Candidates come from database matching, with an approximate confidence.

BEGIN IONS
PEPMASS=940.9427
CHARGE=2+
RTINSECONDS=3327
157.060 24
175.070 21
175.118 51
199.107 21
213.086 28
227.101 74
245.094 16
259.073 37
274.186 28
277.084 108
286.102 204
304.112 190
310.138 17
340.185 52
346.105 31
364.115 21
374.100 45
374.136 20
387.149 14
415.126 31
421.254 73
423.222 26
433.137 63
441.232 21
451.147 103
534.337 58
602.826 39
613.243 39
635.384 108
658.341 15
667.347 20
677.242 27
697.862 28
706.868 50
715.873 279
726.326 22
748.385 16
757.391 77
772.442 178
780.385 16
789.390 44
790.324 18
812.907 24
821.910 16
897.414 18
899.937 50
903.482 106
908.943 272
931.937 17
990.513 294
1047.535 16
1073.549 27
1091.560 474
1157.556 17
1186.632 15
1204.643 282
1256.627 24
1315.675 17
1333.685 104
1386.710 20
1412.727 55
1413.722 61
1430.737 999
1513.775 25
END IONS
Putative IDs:
1. SSEM(+15.99)PELTSMHTLFVR (confidence 0.99)
Calculated monoisotopic mass: 1879.8808 Da | Mass error: -5.3 ppm | Intensity explained: 93% | Protein match: Myeloperoxidase (Mpo, P11247) | Protein positions: 380-395 | Protein's organism: Mus musculus | Neutral mass: 1879.871 Da | Residues whose order the peaks leave open: none
Explained peaks: 157.060 [b2-H2O], 175.070 [b2], 175.118 [y1], 199.107 [int. PE-CO], 227.101 [int. PE], 245.094 [int. M(+15.99)P], 259.073 [int. EM(+15.99)-H2O], 274.186 [y2], 277.084 [int. EM(+15.99)], 286.102 [b3-H2O], 304.112 [b3], 340.185 [int. PEL], 346.105 [int. SEM(+15.99)-H2O], 364.115 [int. SEM(+15.99)], 374.136 [int. EM(+15.99)P], 387.149 [b4-CH4SO], 421.254 [y3], 433.137 [b4-H2O], 441.232 [int. PELT], 451.147 [b4], 534.337 [y4], 602.826 [y10^2], 613.243 [b6-CH4SO], 635.384 [y5], 658.341 [y11-H2O^2], 667.347 [y11^2], 677.242 [b6], 706.868 [y12-H2O^2], 715.873 [y12^2], 726.326 [b7-CH4SO], 757.391 [y13-CH4SO^2], 772.442 [y6], 780.385 [y13-H2O^2], 789.390 [y13^2], 790.324 [b7], 903.482 [y7], 908.943 [p-CH4SO^2], 931.937 [p-H2O^2], 990.513 [y8], 1073.549 [y9-H2O], 1091.560 [y9], 1186.632 [y10-H2O], 1204.643 [y10], 1315.675 [y11-H2O], 1333.685 [y11], 1412.727 [y12-H2O], 1413.722 [y12-NH3], 1430.737 [y12], 1513.775 [y13-CH4SO]

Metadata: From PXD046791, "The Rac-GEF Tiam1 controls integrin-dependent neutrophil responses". Derived from Mus musculus. Sample conditions: material: neutrophils; treatment: fMLP; bait GST-Rac1-G15A; extract: GST-Rac1-G15A pull-down, high-pH reversed-phase fractions. Proteolysis was carried out with trypsin. MS instrument: Orbitrap Fusion Lumos | fragmentation: HCD.